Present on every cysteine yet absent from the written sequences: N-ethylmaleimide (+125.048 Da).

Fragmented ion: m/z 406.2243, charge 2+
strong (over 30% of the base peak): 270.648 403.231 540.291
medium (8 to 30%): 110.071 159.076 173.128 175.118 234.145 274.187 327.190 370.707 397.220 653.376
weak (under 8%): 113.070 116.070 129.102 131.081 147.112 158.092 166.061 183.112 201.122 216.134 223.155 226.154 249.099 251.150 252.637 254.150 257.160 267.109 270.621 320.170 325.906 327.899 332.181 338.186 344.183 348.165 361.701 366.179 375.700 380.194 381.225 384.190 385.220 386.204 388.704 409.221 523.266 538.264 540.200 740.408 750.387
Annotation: 175.118 [y1 +R], 274.187 [y2 +V], 403.231 [y3 +E], 540.291 [y4 +H], 270.648 [y4 2+], 653.376 [y5 +I], 327.190 [y5 2+], 740.408 [y6 +S], 370.707 [y6 2+], 159.076 [b2 +AS], 409.221 [b4 +IH], 538.264 [b5 +E], 158.092 [y1-NH3], 257.160 [y2-NH3], 385.220 [y3-H2O], 386.204 [y3-NH3], 523.266 [y4-NH3], 361.701 [y6-H2O 2+], 254.150 [b3-H2O], 131.081 [a2], 381.225 [a4], 397.220 [prec-H2O 2+], 173.128 [int(SI-CO)], 183.112 [int(SI-H2O)], 201.122 [int(SI)], 223.155 [int(IH-CO)], 249.099 [int(HE-H2O)], 251.150 [int(IH)], 267.109 [int(HE)], 320.170 [int(SIH-H2O)], 338.186 [int(SIH)], 348.165 [int(HEV-H2O)], 366.179 [int(HEV)], 380.194 [int(IHE)], 110.071 [immonium H]
Rank 1: ASIHEVR
Probability correct: 99%
Modifications: none | Formula: C34H58N12O11 | Precursor mass error: -0.9 ppm | Intensity explained: 91% | Measured neutral mass: 810.434 Da | Termini: one end was not made by the enzyme

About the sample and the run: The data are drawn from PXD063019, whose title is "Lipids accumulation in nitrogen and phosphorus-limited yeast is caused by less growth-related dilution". Species listed for the study: Yarrowia lipolytica and Rhodotorula toruloides. Proteolysis: trypsin. The fragments were produced by HCD.